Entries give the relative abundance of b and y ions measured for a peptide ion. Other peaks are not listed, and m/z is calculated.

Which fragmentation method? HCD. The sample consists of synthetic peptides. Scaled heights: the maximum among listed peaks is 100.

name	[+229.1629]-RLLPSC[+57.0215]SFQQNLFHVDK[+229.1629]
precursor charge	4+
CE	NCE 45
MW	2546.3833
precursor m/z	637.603
n	mz	norm. int.	assignment
1	376.276	100	y1
2	491.303	62	y2
3	590.371	61	y3
4	659.861	54	b9++
5	522.297	49	b7++
6	595.831	31	b8++
7	780.911	28	b11++
8	723.890	25	b10++
9	727.430	24	y4
10	478.781	23	b6++
11	612.439	20	b3
12	1043.587	19	b7
13	386.271	15	b1
14	1190.655	11	b8
15	364.219	10	y4++
16	874.498	10	y5
17	1318.714	9	b9
18	193.639	8	b1++
19	499.355	6	b2
20	398.766	5	b5++
21	306.723	4	b3++
22	796.524	4	b5
23	956.555	4	b6
24	355.250	3	b4++
25	250.181	2	b2++
26	837.453	2	b12++
27	1101.625	2	y7

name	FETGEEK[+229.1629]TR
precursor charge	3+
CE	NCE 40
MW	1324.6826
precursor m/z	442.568
n	mz	norm. int.	assignment
1	525.293	100	y7++
2	175.119	66	y1
3	474.769	44	y6++
4	589.814	32	y8++
5	317.216	26	y3++
6	381.737	26	y4++
7	277.118	20	b2
8	276.167	13	y2
9	446.258	11	y5++
10	948.531	6	y6
11	633.424	3	y3
12	762.467	2	y4

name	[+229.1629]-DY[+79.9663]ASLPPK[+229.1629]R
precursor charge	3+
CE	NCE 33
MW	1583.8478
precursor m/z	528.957
n	mz	norm. int.	assignment
1	363.745	100	y4++
2	859.380	21	b5
3	175.119	15	y1
4	746.296	15	b4
5	705.875	11	b8++
6	420.287	8	y5++
7	620.836	7	y8++
8	315.218	5	y3++
9	345.197	5	b1
10	726.482	5	y4
11	629.430	2	y3
12	659.264	2	b3

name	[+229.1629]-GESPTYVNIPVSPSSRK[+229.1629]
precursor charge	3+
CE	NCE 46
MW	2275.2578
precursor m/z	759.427
n	mz	norm. int.	assignment
1	701.367	100	b5
2	503.266	81	b3
3	864.430	68	b6
4	416.234	57	b2
5	376.276	48	y1
6	1086.647	45	y8
7	287.192	20	b1
8	1077.541	15	b8
9	963.498	14	b7
10	543.827	12	y8++
11	803.494	12	y5
12	890.526	9	y6
13	989.594	6	y7
14	445.766	5	y6++
15	619.409	5	y3
16	1313.774	5	y10
17	402.250	4	y5++
18	532.377	3	y2

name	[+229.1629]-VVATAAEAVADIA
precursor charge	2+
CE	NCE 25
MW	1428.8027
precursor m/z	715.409
n	mz	norm. int.	assignment
1	942.546	100	b8
2	871.509	62	b7
3	1227.678	56	b11
4	742.466	44	b6
5	671.429	31	b5
6	1041.614	31	b9
7	203.139	25	y2
8	1112.651	12	b10
9	389.203	6	y4
10	499.344	6	b3
11	600.392	6	b4

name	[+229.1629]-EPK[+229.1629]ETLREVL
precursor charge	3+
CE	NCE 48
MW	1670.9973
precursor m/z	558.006
n	mz	norm. int.	assignment
1	359.213	100	b1
2	471.787	51	b4++
3	522.310	48	b5++
4	407.265	40	b3++
5	657.403	34	y9++
6	578.853	24	b6++
7	231.170	23	y2
8	132.102	21	y1
9	1156.698	16	b6
10	730.446	15	y6
11	629.398	12	y5
12	360.213	11	y3
13	516.314	11	y4
14	456.266	9	b2
15	859.488	8	y7
16	430.248	3	y7++

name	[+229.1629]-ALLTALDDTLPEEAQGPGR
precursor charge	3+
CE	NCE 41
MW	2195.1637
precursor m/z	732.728
n	mz	norm. int.	assignment
1	940.448	100	y9
2	699.460	60	b5
3	628.423	39	b4
4	527.375	27	b3
5	714.353	20	y7
6	1042.598	19	b8
7	414.291	18	b2
8	585.310	16	y6
9	843.396	15	y8
10	927.571	15	b7
11	812.544	14	b6
12	386.215	11	y4
13	301.207	9	b1
14	175.119	8	y1
15	514.273	5	y5
16	1143.646	5	b9
17	470.728	4	y9++
18	1053.532	4	y10
19	329.193	3	y3
20	1154.580	2	y11

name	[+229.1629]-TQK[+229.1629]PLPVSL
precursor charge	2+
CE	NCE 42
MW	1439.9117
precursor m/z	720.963
n	mz	norm. int.	assignment
1	513.839	100	b5++
2	457.297	19	b4++
3	459.276	18	b2
4	331.218	14	b1
5	415.255	14	y4
6	611.900	14	b7++
7	816.534	11	b3
8	219.134	9	y2
9	562.366	8	b6++
10	1026.671	5	b5
11	132.102	3	y1
12	655.416	3	b8++
13	913.587	3	b4
14	318.202	2	y3
15	625.392	2	y6
16	982.650	1	y7

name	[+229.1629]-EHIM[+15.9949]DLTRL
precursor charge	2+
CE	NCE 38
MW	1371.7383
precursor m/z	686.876
n	mz	norm. int.	assignment
1	502.335	100	y4
2	359.213	74	b1
3	496.272	65	b2
4	609.356	37	b3
5	389.251	34	y3
6	436.213	34	b5++
7	871.418	13	b5
8	288.203	12	y2
9	617.362	11	y5
10	621.329	9	b8++
11	1014.540	6	y8
12	764.397	5	y6
13	378.699	4	b4++
14	507.774	4	y8++
15	492.755	2	b6++
16	543.279	2	b7++
17	756.391	2	b4
18	877.481	2	y7
19	984.502	2	b6